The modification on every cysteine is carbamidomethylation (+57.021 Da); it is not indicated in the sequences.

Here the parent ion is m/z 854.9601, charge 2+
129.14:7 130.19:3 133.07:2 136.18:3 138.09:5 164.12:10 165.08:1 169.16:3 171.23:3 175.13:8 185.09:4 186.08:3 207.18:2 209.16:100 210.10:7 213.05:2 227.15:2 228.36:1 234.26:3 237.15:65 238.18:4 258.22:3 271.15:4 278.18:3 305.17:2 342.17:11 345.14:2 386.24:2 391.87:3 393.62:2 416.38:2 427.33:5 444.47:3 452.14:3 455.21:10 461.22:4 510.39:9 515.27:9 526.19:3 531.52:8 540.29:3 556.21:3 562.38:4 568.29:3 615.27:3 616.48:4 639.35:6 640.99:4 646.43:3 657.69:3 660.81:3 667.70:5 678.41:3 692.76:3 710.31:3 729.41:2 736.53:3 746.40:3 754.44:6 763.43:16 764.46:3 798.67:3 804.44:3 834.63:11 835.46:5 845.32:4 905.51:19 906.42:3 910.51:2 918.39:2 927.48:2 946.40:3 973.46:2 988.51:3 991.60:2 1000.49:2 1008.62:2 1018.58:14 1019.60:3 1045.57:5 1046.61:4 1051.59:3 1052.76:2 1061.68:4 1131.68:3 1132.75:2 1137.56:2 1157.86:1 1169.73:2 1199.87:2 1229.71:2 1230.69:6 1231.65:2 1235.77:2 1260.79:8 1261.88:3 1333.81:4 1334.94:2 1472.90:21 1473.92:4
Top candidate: HVPDEIIAAPGVPHTR [99%]
Theoretical neutral mass: 1707.9057 Da
Precursor mass error: -0.0 ppm
Matched intensity: 53%
Backbone bonds with an ion: 9 of 15
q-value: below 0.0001
Protein: Acetoacetyl-CoA synthase (MSMEG_6024, A0R511)
Protein positions: 587-602
Order not shown by the fragments: H1-V2, P3-D4, P10-V12, P13-T15
Peak labels: 175.13 (y1); 510.39 (y4); 763.43 (y7); 834.63 (y8); 905.51 (y9); 1018.58 (y10); 1131.68 (y11); 1260.79 (y12); 1472.90 (y14); 237.15 (b2); 804.44 (b7); 258.22 (y2-H2O); 746.40 (y7-NH3); 209.16 (a2); 764.46 (y7 M+1); 835.46 (y8 M+1); 906.42 (y9 M+1); 1019.60 (y10 M+1); 1132.75 (y11 M+1); 1261.88 (y12 M+1); 1473.92 (y14 M+1)

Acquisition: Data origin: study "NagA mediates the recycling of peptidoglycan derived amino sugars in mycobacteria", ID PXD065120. The origin of the sample is Mycolicibacterium smegmatis. Sample details: material: whole cells; medium: Middlebrook 7H9; time: mid-exponential phase (OD600 0.8); genotype: wild type. The protease here was trypsin. The mass spectrometer was Orbitrap Fusion. Fragment tolerance: 0.5 m/z.